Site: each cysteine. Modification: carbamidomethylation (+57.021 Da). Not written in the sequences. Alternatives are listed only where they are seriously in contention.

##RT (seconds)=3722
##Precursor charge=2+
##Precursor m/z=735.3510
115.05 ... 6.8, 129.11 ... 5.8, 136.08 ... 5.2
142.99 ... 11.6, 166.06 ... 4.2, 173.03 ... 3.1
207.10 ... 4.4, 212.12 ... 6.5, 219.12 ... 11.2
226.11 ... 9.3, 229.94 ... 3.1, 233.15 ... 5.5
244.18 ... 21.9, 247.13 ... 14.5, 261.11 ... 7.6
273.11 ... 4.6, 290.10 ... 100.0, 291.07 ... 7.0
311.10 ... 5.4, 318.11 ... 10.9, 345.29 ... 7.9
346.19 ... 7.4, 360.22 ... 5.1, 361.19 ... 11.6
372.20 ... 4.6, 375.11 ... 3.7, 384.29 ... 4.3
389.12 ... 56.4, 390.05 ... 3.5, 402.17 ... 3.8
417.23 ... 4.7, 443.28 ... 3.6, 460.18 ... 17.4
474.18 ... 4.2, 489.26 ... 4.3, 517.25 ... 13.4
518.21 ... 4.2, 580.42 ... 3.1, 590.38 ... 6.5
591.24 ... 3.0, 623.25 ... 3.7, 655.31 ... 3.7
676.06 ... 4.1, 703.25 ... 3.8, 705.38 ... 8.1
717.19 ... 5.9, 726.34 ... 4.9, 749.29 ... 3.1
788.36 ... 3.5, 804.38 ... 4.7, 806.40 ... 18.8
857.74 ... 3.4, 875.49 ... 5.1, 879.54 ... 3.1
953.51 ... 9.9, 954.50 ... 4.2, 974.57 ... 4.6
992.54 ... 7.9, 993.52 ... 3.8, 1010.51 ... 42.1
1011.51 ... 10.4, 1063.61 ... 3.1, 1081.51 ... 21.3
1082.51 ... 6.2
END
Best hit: [+43.0058]-VM[+15.9949]VAGFTDTSGTPK, very likely, 90%
Molecular formula: C62H100N16O23S | Calculated monoisotopic mass: 1468.6868 Da | Matched intensity: 70% | Bond coverage: 11 of 13 | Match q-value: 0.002 | Precursor neutral mass: 1468.687 Da | Stretches of unproven order: T9-S10, P13-K14
Assigned peaks: a1 (115.05), y1-H2O (129.11), b1 (142.99), y2-H2O (226.11), y2 (244.18), b2 (290.10), y3 (345.29), a3 (361.19), y4-H2O (384.29), b3 (389.12), b3 M+1 (390.05), y4 (402.17), b4 (460.18), b5 (517.25), b5 M+1 (518.21), y6 (590.38), y6 M+1 (591.24), y7 (705.38), prec-H2O^2+ (726.34), y8-H2O (788.36), y8 (806.40), y9 (953.51), y9 M+1 (954.50), y10-H2O (992.54), y10 (1010.51), y10 M+1 (1011.51), y11-H2O (1063.61), y11 (1081.51), y11 M+1 (1082.51)

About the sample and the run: Organisms in this study: Rhizobium sp. Leaf68 and Sphingomonas sp. Leaf257. The enzyme used for digestion was trypsin. Note that the data were acquired on Orbitrap Fusion with HCD fragmentation. The fragment scans are low resolution (about ±0.5 m/z).